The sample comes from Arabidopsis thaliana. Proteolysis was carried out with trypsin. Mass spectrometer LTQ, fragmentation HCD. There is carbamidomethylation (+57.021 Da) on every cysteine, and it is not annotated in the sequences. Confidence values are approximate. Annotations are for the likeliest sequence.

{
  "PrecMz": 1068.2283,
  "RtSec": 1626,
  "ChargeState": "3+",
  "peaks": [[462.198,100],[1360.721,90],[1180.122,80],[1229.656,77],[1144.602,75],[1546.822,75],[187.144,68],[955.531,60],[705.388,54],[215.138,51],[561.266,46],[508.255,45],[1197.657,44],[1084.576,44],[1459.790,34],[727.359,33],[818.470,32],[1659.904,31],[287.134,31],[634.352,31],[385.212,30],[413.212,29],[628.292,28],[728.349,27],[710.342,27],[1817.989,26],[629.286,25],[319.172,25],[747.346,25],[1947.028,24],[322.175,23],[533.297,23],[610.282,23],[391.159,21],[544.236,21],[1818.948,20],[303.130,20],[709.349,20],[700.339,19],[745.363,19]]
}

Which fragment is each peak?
[(319.17, "y3"), (533.30, "y5"), (634.35, "y6"), (705.39, "y7"), (818.47, "y8"), (955.53, "y9"), (1084.58, "y10"), (1197.66, "y11"), (1360.72, "y12"), (1459.79, "y13"), (1546.82, "y14"), (1659.90, "y15"), (1817.99, "y17"), (1947.03, "y18"), (1144.60, "y23^2+"), (1180.12, "y24^2+"), (1229.66, "y25^2+"), (215.14, "b2"), (745.36, "b7"), (628.29, "b6-18"), (629.29, "b6-17"), (727.36, "b7-18"), (728.35, "b7-17"), (187.14, "a2"), (303.13, "internal SNT")]

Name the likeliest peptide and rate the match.
TLESNTVVAGGGAVESALSVYLEHLATTLGSR (prob. 0.99)

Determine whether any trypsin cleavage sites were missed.
Missed sites: 0.

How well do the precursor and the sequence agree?
m/z calculated: 1068.2245. Resulting error: +3.5 ppm.